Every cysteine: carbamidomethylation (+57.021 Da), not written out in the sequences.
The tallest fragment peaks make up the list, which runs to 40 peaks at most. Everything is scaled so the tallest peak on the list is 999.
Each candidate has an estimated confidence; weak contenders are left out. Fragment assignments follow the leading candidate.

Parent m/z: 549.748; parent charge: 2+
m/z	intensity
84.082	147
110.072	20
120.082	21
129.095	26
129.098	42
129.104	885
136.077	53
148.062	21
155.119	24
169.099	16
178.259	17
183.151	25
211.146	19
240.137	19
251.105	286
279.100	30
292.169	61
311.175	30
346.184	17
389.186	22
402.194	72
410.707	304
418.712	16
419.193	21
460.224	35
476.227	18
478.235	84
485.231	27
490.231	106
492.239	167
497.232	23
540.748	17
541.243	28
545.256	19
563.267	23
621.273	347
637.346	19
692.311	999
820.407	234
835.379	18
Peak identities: 84.082: imm(K-NH3); 136.077: imm(Y); 148.062: y1; 251.105: a2; 279.100: b2; 292.169: YK internal; 389.186: b3-H2O; 402.194: y7-NH3++; 410.707: y7++; 418.712: b7++; 419.193: y3; 460.224: b4-H2O; 476.227: b8++; 478.235: b4; 490.231: y4; 492.239: y8++; 540.748: precursor-H2O++; 541.243: precursor-NH3++; 621.273: y5; 692.311: y6; 820.407: y7
Top hit: DYKAMARDE [99%]
PTMs: none
Share of listed intensity explained: 70%
Cleavages seen: 8 of 8
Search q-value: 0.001
Source protein: Nucleolar protein 16 (NOP16, Q9Y3C1)

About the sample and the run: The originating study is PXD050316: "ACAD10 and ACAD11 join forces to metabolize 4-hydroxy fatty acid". Origin (species): Homo sapiens. Sample conditions: material: cell lysate affinity pull-down; extract: anti-HA pull-down. Digestion of the proteins employed Glu-C. Instrument = Orbitrap Fusion Lumos; fragmentation = HCD.